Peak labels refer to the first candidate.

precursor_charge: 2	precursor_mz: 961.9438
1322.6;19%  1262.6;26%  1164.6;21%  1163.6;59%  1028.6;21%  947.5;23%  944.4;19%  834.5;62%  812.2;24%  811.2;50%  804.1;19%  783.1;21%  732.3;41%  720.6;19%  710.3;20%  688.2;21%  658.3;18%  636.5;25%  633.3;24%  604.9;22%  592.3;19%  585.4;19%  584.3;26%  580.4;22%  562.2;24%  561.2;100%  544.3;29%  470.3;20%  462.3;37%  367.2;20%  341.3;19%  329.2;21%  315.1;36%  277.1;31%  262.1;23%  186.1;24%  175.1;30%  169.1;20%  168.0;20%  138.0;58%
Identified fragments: 175.1 is y1 | 561.2 is y5 | 834.5 is y8 | 947.5 is y9 | 1163.6 is y11 | 1262.6 is y12 | 186.1 is b2 | 315.1 is b3 | 462.3 is b4 | 544.3 is y5-NH3 | 168.0 is b2-H2O | 633.3 is a6 | 732.3 is a7 | 562.2 is y5 isotope | 1164.6 is y11 isotope
Suggested sequence: NAEM[Oxidation]AQVSEISSVPSSDR (confident, 99%)
Modifications: oxidation on M4 | Molecular formula: C76H127N23O33S | Mass error: +2.2 ppm | Explained intensity: 48% | Measured neutral mass: 1921.873 Da

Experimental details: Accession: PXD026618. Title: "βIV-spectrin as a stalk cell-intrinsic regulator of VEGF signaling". Origin (species): Mus musculus. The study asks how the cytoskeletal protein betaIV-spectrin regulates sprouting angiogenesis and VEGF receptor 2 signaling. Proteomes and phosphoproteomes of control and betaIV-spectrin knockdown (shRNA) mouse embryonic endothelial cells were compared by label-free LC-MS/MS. Experimental condition: material: endothelial cells. Measurements were performed with Orbitrap Fusion Lumos as the instrument. Fragment tolerance: 0.5 m/z.